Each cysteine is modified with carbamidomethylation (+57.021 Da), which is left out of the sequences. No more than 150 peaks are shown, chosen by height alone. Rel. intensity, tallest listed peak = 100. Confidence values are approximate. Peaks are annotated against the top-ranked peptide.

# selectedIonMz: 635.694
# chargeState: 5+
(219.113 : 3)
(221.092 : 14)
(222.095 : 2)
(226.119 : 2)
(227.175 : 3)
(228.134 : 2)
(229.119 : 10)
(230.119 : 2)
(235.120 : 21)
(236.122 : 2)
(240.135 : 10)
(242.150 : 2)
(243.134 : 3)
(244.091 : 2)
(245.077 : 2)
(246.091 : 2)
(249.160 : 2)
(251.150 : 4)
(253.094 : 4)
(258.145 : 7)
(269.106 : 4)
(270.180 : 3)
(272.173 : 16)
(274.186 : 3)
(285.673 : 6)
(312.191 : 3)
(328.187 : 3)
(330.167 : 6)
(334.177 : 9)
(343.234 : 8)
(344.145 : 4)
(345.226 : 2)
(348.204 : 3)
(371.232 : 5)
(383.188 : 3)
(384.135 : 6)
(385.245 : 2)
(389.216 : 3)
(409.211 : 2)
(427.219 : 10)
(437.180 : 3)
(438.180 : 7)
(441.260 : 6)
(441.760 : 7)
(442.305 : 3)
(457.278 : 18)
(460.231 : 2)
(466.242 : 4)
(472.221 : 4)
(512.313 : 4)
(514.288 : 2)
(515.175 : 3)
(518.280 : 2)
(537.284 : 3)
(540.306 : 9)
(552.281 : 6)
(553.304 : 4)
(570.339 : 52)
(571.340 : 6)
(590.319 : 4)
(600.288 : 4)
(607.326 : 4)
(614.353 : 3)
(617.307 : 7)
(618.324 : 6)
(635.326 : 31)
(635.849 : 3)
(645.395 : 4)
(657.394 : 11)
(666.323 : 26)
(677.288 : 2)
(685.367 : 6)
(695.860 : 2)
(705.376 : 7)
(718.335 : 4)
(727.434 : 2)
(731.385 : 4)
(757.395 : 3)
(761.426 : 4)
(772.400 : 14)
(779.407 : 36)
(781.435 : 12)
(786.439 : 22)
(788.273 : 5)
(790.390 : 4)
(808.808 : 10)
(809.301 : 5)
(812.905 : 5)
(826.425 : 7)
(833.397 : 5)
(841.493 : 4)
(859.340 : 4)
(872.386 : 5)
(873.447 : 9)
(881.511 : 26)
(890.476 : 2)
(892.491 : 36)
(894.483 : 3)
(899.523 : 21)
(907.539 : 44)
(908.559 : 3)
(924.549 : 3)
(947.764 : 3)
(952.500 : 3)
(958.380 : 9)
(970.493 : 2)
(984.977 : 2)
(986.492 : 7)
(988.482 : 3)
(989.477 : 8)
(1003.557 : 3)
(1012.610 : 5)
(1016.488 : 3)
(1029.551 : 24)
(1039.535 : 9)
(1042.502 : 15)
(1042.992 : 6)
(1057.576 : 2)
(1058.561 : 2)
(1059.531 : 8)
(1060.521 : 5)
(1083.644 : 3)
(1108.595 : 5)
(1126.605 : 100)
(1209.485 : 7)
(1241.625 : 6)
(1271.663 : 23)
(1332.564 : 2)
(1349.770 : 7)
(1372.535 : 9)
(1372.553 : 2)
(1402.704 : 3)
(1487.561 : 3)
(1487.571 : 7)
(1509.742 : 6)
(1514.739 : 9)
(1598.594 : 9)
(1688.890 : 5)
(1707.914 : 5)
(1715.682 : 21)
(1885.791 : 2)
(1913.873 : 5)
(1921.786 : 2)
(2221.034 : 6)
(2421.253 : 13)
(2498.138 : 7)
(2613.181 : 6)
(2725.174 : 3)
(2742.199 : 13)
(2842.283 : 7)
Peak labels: 389.22 is y3; 552.28 is y4; 666.32 is y5; 779.41 is y6; 892.49 is y7; 1029.55 is y8; 1126.61 is y9; 1241.63 is y10; 1509.74 is y12; 1913.87 is y16; 1042.50 is y18^2; 2221.03 is y19; 2498.14 is y22; 2613.18 is y23; 2742.20 is y24; 947.76 is y25^3; 221.09 is b2; 334.18 is b3; 1108.60 is y9-H2O; 2725.17 is y24-NH3; 228.13 is internal GIG; 240.14 is internal IGS-H2O; 258.15 is internal IGS; 270.18 is internal GIV; 344.15 is internal VED; 348.20 is internal PHL; 384.14 is internal HMD; 515.18 is internal MHMD; 222.10 is b2+i
Suggested sequence: YGIVEDYGGHGIGSEMHMDPHLLNYVDR
Confidence: 99%
Mods: none
Backbone bonds with an ion: 17 of 27
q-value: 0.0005
From protein: Methionine aminopeptidase (map-1, A0ABY3Z3L7)
Position in protein: 167-194
Organism: Streptomyces rimosus

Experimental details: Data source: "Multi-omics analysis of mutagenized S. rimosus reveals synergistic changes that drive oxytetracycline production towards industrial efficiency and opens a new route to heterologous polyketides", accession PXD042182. Species of origin: Streptomyces rimosus subsp. rimosus. Protease: trypsin. The mass spectrometer was Q Exactive HF. Note that fragments of known charge are reported as if singly charged.